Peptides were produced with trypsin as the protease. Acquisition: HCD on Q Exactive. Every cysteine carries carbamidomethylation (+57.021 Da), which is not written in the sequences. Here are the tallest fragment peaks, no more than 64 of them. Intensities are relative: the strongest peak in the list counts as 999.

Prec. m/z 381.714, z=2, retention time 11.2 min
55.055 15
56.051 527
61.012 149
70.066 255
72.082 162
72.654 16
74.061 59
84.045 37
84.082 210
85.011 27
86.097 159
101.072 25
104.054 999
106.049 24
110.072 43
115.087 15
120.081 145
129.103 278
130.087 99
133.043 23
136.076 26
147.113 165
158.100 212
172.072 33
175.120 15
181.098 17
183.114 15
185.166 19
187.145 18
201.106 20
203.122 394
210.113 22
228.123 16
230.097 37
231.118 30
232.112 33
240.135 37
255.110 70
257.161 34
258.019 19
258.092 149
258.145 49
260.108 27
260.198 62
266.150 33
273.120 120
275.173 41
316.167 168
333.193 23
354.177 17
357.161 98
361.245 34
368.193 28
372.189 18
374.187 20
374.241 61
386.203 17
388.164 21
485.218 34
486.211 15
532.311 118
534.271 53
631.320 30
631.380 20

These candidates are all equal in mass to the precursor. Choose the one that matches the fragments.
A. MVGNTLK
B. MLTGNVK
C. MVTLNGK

MVGNTLK, listed as A.

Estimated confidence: confident, 99%
Matched peaks: 72.08 is V immonium, 74.06 is T immonium, 84.08 is K-NH3 immonium, 86.10 is L/I immonium, 104.05 is M immonium, 129.10 is y1-H2O, 130.09 is y1-NH3, 147.11 is y1, 172.07 is internal GN, 203.12 is a2, 231.12 is b2, 255.11 is internal GNT-H2O, 258.15 is y5-NH3++, 260.20 is y2, 273.12 is internal GNT, 361.25 is y3, 372.19 is internal VGNT, 386.20 is internal GNTL, 485.22 is b5-H2O, 532.31 is y5, 631.38 is y6